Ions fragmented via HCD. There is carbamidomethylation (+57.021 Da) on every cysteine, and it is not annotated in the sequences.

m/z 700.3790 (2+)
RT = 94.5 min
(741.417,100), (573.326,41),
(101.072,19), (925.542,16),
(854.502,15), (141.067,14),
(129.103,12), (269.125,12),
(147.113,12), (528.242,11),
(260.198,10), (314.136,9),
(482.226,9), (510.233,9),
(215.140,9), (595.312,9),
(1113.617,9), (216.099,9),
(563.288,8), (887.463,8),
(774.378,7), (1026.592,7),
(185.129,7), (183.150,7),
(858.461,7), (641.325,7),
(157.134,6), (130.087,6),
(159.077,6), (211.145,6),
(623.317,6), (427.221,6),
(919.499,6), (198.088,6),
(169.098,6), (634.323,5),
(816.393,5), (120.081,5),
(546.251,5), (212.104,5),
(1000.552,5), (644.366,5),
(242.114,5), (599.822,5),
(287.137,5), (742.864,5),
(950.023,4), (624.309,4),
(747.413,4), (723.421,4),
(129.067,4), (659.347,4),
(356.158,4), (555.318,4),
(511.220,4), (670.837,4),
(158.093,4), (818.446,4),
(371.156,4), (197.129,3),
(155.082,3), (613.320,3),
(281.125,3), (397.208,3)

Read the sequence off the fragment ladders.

Precursor: m/z 700.3790; charge: 2+; neutral mass: 1398.743 Da.

y ions read from the C-terminal end; the starting point is water plus a proton (19.018):
y1 147.113: +128.095 = K
y2 260.198: +113.085 = L/I
y ion 573.326: +313.128 = a gap (residues unknown)
y ion 644.366: +71.040 = A
y ion 741.417: +97.051 = P
y ion 854.502: +113.085 = L/I
y ion 925.542: +71.040 = A
y ion 1026.592: +101.050 = T
y ion 1113.617: +87.025 = S
Remainder from the last y ion to MH+: 286.13 = a gap (residues unknown)

b ladder, read from the N-terminal end, beginning with a proton (1.007):
b2 159.077: +158.070 = maybe A + S, or G + T; order not shown
b3 287.137: +128.060 = Q
b ion 546.251: +259.114 = maybe C(+57.02) + V, or M + Q; order not shown
b ion 659.347: +113.096 = L/I

Reading, N- to C-terminus: (158.070 Da)QSTALPA(313.128 Da)LK (unresolved stretches are given as masses). L = Leu or Ile.

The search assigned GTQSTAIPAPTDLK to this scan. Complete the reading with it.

- GT: calculated 158.069, observed 158.070
- PTD: calculated 313.127, observed 313.128
Its calculated mass is 1398.735 Da, and the precursor gives 1398.743.

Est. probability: 99%
Peak assignments: 101.072 = imm. Q | 129.103 = y1-H2O | 130.087 = y1-NH3 | 141.067 = b2-H2O | 147.113 = y1 | 157.134 = int. AI-CO | 159.077 = b2 | 169.098 = int. PA | 183.150 = int. IP-CO | 185.129 = int. AI | 198.088 = int. QS-H2O | 211.145 = int. IP | 216.099 = int. QS | 260.198 = y2 | 269.125 = b3-H2O | 287.137 = b3 | 314.136 = int. PTD | 356.158 = b4-H2O | 427.221 = int. PTDL | 482.226 = int. PAPTD | 528.242 = b6-H2O | 546.251 = b6 | 555.318 = y5-H2O | 573.326 = y5 | 595.312 = int. PAPTDL | 641.325 = b7-H2O | 644.366 = y6 | 659.347 = b7 | 741.417 = y7 | 854.502 = y8 | 925.542 = y9 | 1026.592 = y10 | 1113.617 = y11